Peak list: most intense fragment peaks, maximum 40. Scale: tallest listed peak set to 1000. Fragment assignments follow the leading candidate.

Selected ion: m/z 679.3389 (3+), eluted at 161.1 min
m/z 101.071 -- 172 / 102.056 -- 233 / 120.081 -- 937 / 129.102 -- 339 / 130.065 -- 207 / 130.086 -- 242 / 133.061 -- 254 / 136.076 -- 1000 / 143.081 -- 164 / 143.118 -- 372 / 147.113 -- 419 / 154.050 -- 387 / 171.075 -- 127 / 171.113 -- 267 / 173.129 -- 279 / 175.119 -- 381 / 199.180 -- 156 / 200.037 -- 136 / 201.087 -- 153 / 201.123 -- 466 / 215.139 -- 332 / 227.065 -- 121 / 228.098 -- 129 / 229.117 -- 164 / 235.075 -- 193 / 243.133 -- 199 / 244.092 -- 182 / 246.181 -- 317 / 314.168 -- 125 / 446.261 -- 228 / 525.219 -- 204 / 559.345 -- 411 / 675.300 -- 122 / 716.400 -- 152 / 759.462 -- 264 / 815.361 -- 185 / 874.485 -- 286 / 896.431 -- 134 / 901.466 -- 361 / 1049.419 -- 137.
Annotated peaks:
ion	m/z
y1	147.113
y2	246.181
y4	446.261
y5	559.345
y7	759.462
y8	874.485
y16(2+)	901.466
b2	235.075
b9(2+)	525.219
y1-H2O	129.102
y1-NH3	130.086
b2-CH4SO	171.075
IAE internal	314.168
immonium E	102.056
Possible identities:
1. SM[Oxidation]DNNRSLDLDSIIAEVK 0.90
Modified residues: oxidation on M2 | Formula: C83H142N24O33S | Calculated monoisotopic mass: 2034.9892 Da | Precursor mass error: +2.8 ppm | Share of listed intensity explained: 34% | Bonds covered: 8 of 17 | Protein: Keratin, type II cytoskeletal 1 (KRT1, P04264) | Protein positions: 338-355 | Taxon: Homo sapiens | Residues whose order the peaks leave open: S1-M2, D3-D9, S12-I13, A15-E16

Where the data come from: The sample originates from Homo sapiens. Fragmentation type: HCD.